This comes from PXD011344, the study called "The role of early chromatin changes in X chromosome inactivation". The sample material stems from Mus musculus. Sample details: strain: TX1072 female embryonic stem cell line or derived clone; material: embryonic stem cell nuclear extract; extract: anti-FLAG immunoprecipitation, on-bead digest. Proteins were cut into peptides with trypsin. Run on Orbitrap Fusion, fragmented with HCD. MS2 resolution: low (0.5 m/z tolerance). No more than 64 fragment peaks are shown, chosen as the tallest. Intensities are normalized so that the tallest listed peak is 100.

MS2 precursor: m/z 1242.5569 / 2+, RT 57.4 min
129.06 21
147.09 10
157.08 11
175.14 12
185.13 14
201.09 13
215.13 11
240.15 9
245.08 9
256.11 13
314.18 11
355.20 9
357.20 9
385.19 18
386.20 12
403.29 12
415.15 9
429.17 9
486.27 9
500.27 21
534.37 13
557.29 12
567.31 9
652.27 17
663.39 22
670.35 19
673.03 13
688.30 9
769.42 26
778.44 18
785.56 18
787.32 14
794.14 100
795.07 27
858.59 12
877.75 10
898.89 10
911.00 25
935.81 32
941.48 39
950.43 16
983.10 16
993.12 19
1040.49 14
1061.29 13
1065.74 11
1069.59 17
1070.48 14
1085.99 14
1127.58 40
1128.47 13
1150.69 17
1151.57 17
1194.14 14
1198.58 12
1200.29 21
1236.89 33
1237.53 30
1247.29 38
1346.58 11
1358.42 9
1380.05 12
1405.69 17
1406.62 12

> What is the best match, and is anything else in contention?
ALAEDSTVYEYDSVYDEMQKK, probability 0.99

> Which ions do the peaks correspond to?
- y1, 147.09
- a2, 157.08
- b2, 185.13
- b3, 256.11
- a4, 357.20
- b4, 385.19
- y3, 403.29
- b5, 500.27
- y4, 534.37
- y5, 663.39
- b7-18, 670.35
- b7, 688.30
- b8-18, 769.42
- y6, 778.44
- b8, 787.32
- y14^2+, 898.89
- y7, 941.48
- b9, 950.43
- y16^2+, 993.12
- y8, 1040.49
- y9, 1127.58
- y9 M+1, 1128.47
- y19^2+, 1150.69
- y11, 1405.69
- y11 M+1, 1406.62

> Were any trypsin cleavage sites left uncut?
Missed after K20; count 1.

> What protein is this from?
Nuclear speckle splicing regulatory protein 1 (Nsrp1, Q5NCR9), residues 64 to 84.

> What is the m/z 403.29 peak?
Identity of m/z 403.29: y3 - the last 3 residues (QKK), charge 1+.